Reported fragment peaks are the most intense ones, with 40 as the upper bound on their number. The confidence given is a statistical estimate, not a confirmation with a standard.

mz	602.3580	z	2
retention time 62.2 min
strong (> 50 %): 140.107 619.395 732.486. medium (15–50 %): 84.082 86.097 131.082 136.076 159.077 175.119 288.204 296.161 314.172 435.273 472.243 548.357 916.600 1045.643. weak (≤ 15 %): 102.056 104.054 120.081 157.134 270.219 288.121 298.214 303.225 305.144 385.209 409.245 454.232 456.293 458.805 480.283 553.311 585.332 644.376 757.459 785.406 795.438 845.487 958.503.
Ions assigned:
y1 175.119
y2 288.204
y3 435.273
y4 548.357
y5 619.395
y6 732.486
y7 916.600
y7 2+ 458.805
y8 1045.643
b2 159.077
b3 288.121
b4 472.243
b5 585.332
b4-H2O 454.232
a2 131.082
K(+56.03)L-CO internal 270.219
EK(+56.03)-H2O internal 296.161
K(+56.03)L internal 298.214
EK(+56.03) internal 314.172
AEK(+56.03) internal 385.209
immonium L/I 86.097
immonium E 102.056
immonium F 120.081
Proposed peptide: SAEK(+56.03)LALFLR
Confidence in the match: good
Chemical formula: C56H94N14O15
Theoretical neutral mass: 1202.7023 Da
Precursor mass error: -0.7 ppm
Share of listed intensity explained: 71%
From protein: Zinc finger CCHC domain-containing protein 3 (ZCCHC3, Q9NUD5)
Position in protein: 218-227
Taxon: Homo sapiens
Observed mass: 1202.701 Da
Residues the ladder does not order: S1-A2

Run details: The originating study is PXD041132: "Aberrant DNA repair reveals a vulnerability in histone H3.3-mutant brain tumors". Sample from Homo sapiens. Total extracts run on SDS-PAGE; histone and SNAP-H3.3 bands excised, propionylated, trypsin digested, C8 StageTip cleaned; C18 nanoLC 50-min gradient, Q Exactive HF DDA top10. Recorded for this sample: strain: U2OS; material: cells (histone gel bands from total extract). Digestion protease: trypsin. Acquired on Q Exactive HF with HCD.